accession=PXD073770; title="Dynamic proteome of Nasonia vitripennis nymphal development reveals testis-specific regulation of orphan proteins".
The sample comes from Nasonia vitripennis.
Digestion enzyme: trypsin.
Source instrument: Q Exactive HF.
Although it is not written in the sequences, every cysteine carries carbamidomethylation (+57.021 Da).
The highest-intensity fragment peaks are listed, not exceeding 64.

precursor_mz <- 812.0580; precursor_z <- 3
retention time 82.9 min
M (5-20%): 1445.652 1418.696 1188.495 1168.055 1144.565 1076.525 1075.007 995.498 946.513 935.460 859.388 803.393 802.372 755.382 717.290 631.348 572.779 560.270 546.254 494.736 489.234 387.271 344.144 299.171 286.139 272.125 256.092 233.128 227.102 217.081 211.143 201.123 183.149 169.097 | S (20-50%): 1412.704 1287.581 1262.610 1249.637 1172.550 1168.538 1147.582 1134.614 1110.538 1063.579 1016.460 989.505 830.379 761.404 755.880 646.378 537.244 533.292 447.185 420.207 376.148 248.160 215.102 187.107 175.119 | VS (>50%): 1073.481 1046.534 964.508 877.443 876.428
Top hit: VDACDRLWGVDTGIDDILGDTK (0.99)
Mods: only the fixed ones
Intensity explained: 56%
Bond coverage: 17 of 21
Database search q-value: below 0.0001
Protein match: Bee-milk protein (100116091, A0A7M6UFA6)
Protein positions: 120-141
Organism: Nasonia vitripennis
Precursor neutral mass: 2433.152 Da
Peak labels: 187.107 -> a2; 215.102 -> b2; 217.081 -> internal DT; 248.160 -> y2; 272.125 -> internal GVD; 286.139 -> b3; 344.144 -> internal IDD; 420.207 -> y4; 533.292 -> y5; 537.244 -> b9^2; 646.378 -> y6; 717.290 -> b6; 761.404 -> y7; 830.379 -> b7; 876.428 -> y8; 989.505 -> y9; 1016.460 -> b8; 1046.534 -> y10; 1073.481 -> b9; 1075.007 -> y19^2; 1110.538 -> y20^2; 1147.582 -> y11; 1168.055 -> y21^2; 1172.550 -> b10; 1262.610 -> y12; 1287.581 -> b11; 1418.696 -> y14; 1445.652 -> b13